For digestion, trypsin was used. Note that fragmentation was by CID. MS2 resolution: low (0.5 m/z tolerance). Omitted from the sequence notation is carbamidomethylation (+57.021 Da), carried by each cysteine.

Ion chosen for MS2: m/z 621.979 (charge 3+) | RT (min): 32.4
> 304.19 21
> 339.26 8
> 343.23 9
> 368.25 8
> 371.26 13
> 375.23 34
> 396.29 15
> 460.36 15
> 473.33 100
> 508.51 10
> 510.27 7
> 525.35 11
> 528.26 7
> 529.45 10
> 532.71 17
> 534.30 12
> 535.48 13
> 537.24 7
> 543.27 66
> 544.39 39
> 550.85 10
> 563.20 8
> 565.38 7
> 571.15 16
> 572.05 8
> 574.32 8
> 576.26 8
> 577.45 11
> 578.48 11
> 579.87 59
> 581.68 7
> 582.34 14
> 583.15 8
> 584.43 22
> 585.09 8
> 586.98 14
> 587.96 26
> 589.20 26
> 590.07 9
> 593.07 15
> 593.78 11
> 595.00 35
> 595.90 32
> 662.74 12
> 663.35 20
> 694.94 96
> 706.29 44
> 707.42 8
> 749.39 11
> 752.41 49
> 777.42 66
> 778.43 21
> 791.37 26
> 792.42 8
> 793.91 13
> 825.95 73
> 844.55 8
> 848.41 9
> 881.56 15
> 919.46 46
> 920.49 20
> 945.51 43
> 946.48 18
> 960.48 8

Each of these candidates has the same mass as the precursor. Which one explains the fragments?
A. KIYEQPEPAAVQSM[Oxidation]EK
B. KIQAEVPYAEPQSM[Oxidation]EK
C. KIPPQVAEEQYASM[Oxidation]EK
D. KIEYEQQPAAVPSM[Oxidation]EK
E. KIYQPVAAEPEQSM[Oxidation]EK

Option D. Per candidate, the matched b and y ions number 3 for A, 3 for B, 5 for C, 18 for D and 2 for E.

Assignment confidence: 0.99
Ions assigned: y5 2+ at 304.19 | a3 at 343.23 | b3 at 371.26 | b6 2+ at 396.29 | b7 2+ at 460.36 | y9 2+ at 473.33 | y4 at 510.27 | y10-H2O 2+ at 528.26 | b4 at 534.30 | b9-H2O 2+ at 535.48 | y10 2+ at 537.24 | b10 2+ at 579.87 | b5 at 663.35 | y6 at 706.29 | y6 13C at 707.42 | y7 at 777.42 | y7 13C at 778.43 | b6 at 791.37 | b6 13C at 792.42 | y8 at 848.41 | b7 at 919.46 | b7 13C at 920.49 | y9 at 945.51 | y9 13C at 946.48